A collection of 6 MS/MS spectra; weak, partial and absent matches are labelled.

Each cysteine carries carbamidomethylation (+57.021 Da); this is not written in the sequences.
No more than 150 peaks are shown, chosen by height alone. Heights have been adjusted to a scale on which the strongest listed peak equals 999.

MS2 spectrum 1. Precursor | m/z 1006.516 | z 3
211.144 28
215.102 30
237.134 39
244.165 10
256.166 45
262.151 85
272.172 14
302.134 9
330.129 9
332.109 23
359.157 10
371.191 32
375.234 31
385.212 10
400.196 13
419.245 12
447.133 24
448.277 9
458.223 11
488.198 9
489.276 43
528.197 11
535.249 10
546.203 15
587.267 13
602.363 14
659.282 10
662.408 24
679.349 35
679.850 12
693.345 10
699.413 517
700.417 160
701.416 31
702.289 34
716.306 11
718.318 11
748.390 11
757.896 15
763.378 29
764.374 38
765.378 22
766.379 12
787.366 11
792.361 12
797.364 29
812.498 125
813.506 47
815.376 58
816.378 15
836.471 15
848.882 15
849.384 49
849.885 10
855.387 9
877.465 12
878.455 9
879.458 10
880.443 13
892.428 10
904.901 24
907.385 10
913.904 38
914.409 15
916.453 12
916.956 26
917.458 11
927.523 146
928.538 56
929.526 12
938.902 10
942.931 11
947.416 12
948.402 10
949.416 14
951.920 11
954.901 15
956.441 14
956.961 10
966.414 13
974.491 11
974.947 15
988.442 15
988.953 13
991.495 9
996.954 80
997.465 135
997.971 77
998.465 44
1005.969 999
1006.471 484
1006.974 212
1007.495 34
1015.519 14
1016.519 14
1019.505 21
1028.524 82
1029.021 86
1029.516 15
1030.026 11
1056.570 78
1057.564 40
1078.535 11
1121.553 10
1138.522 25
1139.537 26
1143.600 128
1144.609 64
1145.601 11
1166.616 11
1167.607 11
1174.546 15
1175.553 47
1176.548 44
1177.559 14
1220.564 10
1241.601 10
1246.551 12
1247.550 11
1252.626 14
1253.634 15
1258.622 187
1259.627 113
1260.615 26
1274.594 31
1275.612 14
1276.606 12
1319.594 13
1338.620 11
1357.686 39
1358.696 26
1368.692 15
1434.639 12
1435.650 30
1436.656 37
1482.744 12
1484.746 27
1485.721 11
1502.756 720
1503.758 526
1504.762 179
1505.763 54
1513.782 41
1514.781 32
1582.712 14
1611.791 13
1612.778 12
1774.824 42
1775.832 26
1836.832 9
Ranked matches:
1. DELIPEYLN[+0.9840]FIRGVVDSEDLPLNISR, probability 0.75
2. DELIPEYLNFIRGVVDSEDLPLNISR isolated at M+1, probability 0.15
Peak identities (first sequence): 256.166 = int(GVV); 262.151 = y2; 302.134 = int(VDS); 332.109 = int(DSE); 371.191 = int(GVVD); 375.234 = y3; 447.133 = int(DSED); 489.276 = y4; 602.363 = y5; 679.349 = y12++; 679.850 = y12++ isotope; 699.413 = y6; 700.417 = y6 isotope; 701.416 = y6 2nd isotope; 748.390 = y14-H2O++; 812.498 = y7; 813.506 = y7 isotope; 927.523 = y8; 1056.570 = y9; 1143.600 = y10; 1144.609 = y10 isotope; 1241.601 = y11-NH3; 1258.622 = y11; 1259.627 = y11 isotope; 1357.686 = y12; 1358.696 = y12 isotope; 1513.782 = y14; 1514.781 = y14 isotope

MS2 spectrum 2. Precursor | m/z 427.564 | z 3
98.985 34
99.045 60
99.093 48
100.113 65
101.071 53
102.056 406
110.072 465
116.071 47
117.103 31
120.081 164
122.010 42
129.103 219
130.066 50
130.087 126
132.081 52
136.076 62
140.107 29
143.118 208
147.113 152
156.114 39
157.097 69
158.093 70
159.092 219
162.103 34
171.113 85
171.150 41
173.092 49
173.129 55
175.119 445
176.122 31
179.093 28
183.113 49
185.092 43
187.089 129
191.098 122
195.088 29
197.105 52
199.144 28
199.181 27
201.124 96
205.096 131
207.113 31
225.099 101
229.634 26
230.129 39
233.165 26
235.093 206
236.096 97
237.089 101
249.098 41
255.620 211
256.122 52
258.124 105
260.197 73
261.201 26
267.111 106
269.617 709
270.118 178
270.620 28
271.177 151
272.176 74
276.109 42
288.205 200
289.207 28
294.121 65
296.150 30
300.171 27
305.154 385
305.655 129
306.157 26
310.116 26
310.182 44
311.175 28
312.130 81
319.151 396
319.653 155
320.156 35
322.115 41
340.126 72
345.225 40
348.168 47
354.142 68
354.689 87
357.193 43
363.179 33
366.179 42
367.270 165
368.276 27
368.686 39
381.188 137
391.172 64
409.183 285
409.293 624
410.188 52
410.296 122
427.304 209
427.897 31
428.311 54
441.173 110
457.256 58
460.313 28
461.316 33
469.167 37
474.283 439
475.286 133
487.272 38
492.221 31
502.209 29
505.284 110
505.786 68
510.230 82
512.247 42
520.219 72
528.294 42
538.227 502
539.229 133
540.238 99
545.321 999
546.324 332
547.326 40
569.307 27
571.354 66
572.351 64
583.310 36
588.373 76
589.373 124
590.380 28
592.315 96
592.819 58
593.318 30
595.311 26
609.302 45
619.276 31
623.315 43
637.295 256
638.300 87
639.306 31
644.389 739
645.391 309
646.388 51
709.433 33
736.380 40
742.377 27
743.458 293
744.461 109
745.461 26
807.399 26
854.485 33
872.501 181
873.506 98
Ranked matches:
1. PSSHEVVAWIR, probability 0.99
Peak identities: 102.056 = immonium E; 110.072 = immonium H; 143.118 = int(VA-CO); 157.097 = a2; 158.093 = y1-NH3; 159.092 = immonium W; 171.113 = int(VA); 171.150 = int(VV-CO); 175.119 = y1; 176.122 = y1 isotope; 185.092 = b2; 197.105 = int(SH-CO); 199.144 = int(VV); 205.096 = b4++; 225.099 = int(SH); 230.129 = int(AW-CO); 249.098 = int(HE-H2O); 258.124 = int(AW); 267.111 = int(HE); 269.617 = b5++; 270.118 = b5++ isotope; 270.620 = b5++ 2nd isotope; 271.177 = y2-NH3; 272.176 = int(WI-CO); 288.205 = y2; 289.207 = y2 isotope; 294.121 = int(SSH-H2O); 300.171 = int(WI); 312.130 = int(SSH); 319.151 = b6++; 319.653 = b6++ isotope; 320.156 = b6++ 2nd isotope; 348.168 = int(HEV-H2O); 354.142 = int(SHE); 357.193 = int(VAW); 366.179 = int(HEV); 368.686 = b7++; 381.188 = a4; 391.172 = b4-H2O; 409.183 = b4; 410.188 = b4 isotope; 441.173 = int(SSHE); 457.256 = y3-NH3; 474.283 = y3; 475.286 = y3 isotope; 505.284 = y8++; 505.786 = y8++ isotope; 510.230 = a5; 520.219 = b5-H2O; 528.294 = y4-NH3; 538.227 = b5; 539.229 = b5 isotope; 545.321 = y4; 546.324 = y4 isotope; 547.326 = y4 2nd isotope; 583.310 = y10-H2O++; 592.315 = y10++; 592.819 = y10++ isotope; 593.318 = y10++ 2nd isotope; 609.302 = a6; 637.295 = b6; 638.300 = b6 isotope; 639.306 = b6 2nd isotope; 644.389 = y5; 645.391 = y5 isotope; 743.458 = y6; 744.461 = y6 isotope; 745.461 = y6 2nd isotope; 807.399 = b8; 854.485 = y7-H2O; 872.501 = y7; 873.506 = y7 isotope

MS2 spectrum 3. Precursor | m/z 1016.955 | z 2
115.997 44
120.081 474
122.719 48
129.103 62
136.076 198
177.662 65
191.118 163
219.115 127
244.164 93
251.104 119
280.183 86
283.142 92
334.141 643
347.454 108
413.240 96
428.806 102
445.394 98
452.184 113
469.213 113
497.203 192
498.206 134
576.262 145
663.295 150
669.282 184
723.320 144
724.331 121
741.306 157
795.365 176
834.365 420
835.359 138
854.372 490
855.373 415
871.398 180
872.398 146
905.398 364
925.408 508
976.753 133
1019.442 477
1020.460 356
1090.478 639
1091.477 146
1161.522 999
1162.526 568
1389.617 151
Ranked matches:
1. AFDYFNLAANAGNSHAMAF isolated at M+1, probability 0.85
2. something unlisted, probability 0.15
Peak identities: 120.081 = immonium F; 136.076 = immonium Y; 191.118 = a2; 219.115 = b2; 334.141 = b3; 469.213 = a4; 497.203 = b4; 498.206 = b4 isotope; 576.262 = y5; 663.295 = y6; 834.365 = y8; 854.372 = b7-NH3; 855.373 = b7-NH3 isotope; 871.398 = b7; 872.398 = b7 isotope; 905.398 = y9; 925.408 = b8-NH3; 1019.442 = y10; 1090.478 = y11; 1091.477 = y11 isotope; 1161.522 = y12; 1162.526 = y12 isotope

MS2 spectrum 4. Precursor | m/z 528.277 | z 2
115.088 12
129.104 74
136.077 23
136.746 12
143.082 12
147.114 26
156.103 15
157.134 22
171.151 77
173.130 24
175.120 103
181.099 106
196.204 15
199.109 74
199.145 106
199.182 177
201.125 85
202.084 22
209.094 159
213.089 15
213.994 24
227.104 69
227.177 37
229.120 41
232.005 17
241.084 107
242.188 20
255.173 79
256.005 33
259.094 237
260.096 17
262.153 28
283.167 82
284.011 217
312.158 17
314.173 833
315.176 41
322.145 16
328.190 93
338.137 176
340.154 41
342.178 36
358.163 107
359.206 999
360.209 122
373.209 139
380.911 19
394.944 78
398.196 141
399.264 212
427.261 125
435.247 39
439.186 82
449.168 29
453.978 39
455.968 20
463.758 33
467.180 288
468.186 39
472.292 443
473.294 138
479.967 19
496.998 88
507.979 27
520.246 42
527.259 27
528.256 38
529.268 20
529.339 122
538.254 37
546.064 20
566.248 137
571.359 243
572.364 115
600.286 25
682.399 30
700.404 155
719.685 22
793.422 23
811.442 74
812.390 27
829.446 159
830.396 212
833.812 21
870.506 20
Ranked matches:
1. EPEEVIPSR, probability 0.99
Peak identities: 175.120 = y1; 199.109 = a2; 201.125 = int(EV-CO); 209.094 = b2-H2O; 227.104 = b2; 229.120 = int(EV); 241.084 = int(EE-H2O); 259.094 = int(EE); 260.096 = int(EE) isotope; 262.153 = y2; 338.137 = b3-H2O; 340.154 = int(EEV-H2O); 342.178 = y3-NH3; 358.163 = int(EEV); 359.206 = y3; 360.209 = y3 isotope; 463.758 = y8++; 467.180 = b4-H2O; 468.186 = b4-H2O isotope; 472.292 = y4; 473.294 = y4 isotope; 566.248 = b5-H2O; 571.359 = y5; 572.364 = y5 isotope; 682.399 = y6-H2O; 700.404 = y6; 811.442 = y7-H2O; 829.446 = y7

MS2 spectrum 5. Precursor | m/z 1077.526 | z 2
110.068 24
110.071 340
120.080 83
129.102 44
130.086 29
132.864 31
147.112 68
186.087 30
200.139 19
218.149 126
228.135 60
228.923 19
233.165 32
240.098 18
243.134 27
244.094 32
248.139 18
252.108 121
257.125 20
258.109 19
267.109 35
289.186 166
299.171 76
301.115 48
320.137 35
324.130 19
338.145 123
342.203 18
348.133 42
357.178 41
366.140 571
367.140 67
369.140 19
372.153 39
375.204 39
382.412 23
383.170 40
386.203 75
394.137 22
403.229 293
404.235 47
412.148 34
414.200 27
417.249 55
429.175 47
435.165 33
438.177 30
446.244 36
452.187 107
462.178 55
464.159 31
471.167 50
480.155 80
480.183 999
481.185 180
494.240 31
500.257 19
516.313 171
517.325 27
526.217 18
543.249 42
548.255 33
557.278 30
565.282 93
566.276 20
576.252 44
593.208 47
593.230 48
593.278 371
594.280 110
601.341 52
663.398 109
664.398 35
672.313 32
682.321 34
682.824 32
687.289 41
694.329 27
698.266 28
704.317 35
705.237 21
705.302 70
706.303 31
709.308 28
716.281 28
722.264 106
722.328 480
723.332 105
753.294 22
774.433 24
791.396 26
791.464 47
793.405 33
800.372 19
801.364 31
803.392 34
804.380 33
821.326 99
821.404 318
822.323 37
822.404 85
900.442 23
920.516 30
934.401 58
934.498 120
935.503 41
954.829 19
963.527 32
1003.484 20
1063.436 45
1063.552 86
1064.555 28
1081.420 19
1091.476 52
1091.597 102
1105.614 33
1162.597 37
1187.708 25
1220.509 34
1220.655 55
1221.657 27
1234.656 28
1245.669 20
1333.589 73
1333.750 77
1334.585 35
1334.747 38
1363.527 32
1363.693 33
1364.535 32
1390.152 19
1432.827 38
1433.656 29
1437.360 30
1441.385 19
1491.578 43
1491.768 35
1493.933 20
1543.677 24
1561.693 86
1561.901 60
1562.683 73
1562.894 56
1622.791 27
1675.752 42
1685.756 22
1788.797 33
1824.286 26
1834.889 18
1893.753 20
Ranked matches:
1. [+42.0106]-GEHNIEVLEGNEQFINAAK, probability 0.99
Peak identities: 110.071 = immonium H; 120.080 = immonium F; 129.102 = y1-H2O; 130.086 = y1-NH3; 147.112 = y1; 186.087 = int(NA); 200.139 = y2-H2O; 218.149 = y2; 228.135 = int(NI); 240.098 = int(EQ-H2O); 243.134 = int(IE); 244.094 = int(NE); 252.108 = int(HN); 257.125 = int(NAA); 258.109 = int(EQ); 267.109 = int(EH); 289.186 = y3; 299.171 = int(INA); 301.115 = int(EGN); 338.145 = a3; 342.203 = int(IEV); 348.133 = b3-H2O; 357.178 = int(NIE); 366.140 = b3; 367.140 = b3 isotope; 372.153 = int(NEQ); 375.204 = int(FIN); 386.203 = y4-NH3; 403.229 = y4; 404.235 = y4 isotope; 414.200 = int(LEGN); 429.175 = int(GNEQ); 452.187 = a4; 480.183 = b4; 481.185 = b4 isotope; 516.313 = y5

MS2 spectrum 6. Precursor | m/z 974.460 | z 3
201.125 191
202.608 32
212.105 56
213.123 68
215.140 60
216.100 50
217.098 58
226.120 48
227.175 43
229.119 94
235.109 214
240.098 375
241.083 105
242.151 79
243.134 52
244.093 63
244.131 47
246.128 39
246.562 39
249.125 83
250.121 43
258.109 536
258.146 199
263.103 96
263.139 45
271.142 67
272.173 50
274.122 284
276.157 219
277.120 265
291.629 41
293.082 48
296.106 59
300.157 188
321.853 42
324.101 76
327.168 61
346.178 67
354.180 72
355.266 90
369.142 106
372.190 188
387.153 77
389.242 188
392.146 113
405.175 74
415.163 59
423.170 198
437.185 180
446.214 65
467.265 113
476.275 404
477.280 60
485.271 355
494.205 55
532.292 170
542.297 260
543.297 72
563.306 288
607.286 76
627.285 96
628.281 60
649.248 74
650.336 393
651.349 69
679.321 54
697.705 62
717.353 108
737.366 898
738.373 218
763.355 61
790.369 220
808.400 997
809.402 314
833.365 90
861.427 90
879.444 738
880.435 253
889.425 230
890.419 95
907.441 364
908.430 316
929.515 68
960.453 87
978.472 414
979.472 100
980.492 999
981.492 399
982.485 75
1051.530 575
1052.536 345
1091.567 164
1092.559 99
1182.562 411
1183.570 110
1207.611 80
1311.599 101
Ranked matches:
1. KEKLCYVALDFENEMATAASSSSLEK, probability 0.90
Peak identities: 201.125 = int(SL); 215.140 = int(LE-CO); 216.100 = int(EN-CO); 226.120 = int(ATA-H2O); 229.119 = int(LD); 235.109 = int(DF-CO); 243.134 = int(LE); 244.093 = int(EN); 244.131 = int(ATA); 246.128 = int(LC-CO); 249.125 = int(FE-CO); 258.146 = b2; 263.103 = int(DF); 263.139 = int(YV); 274.122 = int(LC); 276.157 = y2; 277.120 = int(FE); 296.106 = int(CY-CO); 300.157 = int(ALD); 324.101 = int(CY); 389.242 = y3; 392.146 = int(DFE); 423.170 = int(CYV); 437.185 = int(LCY); 476.275 = y4; 477.280 = y4 isotope; 494.205 = int(CYVA); 563.306 = y5; 650.336 = y6; 737.366 = y7; 738.373 = y7 isotope; 808.400 = y8; 809.402 = y8 isotope; 861.427 = y9-H2O; 879.444 = y9; 980.492 = y10; 981.492 = y10 isotope; 1051.530 = y11; 1052.536 = y11 isotope; 1182.562 = y12; 1183.570 = y12 isotope; 1311.599 = y13

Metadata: Organism of origin: Homo sapiens. The experiment used HCD for fragmentation.